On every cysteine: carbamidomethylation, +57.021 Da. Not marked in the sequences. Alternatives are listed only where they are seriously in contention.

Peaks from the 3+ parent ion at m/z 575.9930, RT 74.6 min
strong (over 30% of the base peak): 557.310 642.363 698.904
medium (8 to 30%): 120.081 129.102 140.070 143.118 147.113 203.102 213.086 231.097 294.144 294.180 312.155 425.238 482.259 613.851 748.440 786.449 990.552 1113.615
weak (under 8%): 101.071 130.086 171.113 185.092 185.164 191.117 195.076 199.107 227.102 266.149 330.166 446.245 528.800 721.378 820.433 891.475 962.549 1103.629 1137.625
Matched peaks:
  147.11 y1 +K
  294.18 y2 +F
  786.45 y7
  528.80 y10^2 +GGR
  1113.62 y11 +G
  557.31 y11^2
  613.85 y12^2 +L
  642.36 y13^2 +G
  698.90 y14^2 +L
  748.44 y15^2 +V
  231.10 b2 +ET
  330.17 b3 +V
  129.10 y1-18
  130.09 y1-17
  213.09 b2-18
  312.16 b3-18
  425.24 b4-18
  482.26 b5-18
  203.10 a2
  143.12 internal LG-28
  171.11 internal LG
  266.15 internal PPA
  101.07 Q immonium
  120.08 F immonium
Best hit: ETVLGLGGGRPPAQVFK
Confidence in the match: 99%
Mods: none | Chemical formula: C78H128N22O22 | Mass error: -0.1 ppm | Bonds covered: 9 of 16 | Species: Marchantia polymorpha | Precursor neutral mass: 1724.957 Da

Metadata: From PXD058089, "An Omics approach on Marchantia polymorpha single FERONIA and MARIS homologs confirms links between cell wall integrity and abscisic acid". Source species: Marchantia polymorpha. The sample: run type: fraction series; material: thallus with rhizoids; pooled conditions: Tak-1, Tak-2, Mpfer-1, Mpmri-1; extract: strong cation exchange fractionation; fraction: SCX fraction 8. Cleavage enzyme: trypsin. Tandem mass spectra were obtained on Q Exactive Plus by means of HCD fragmentation.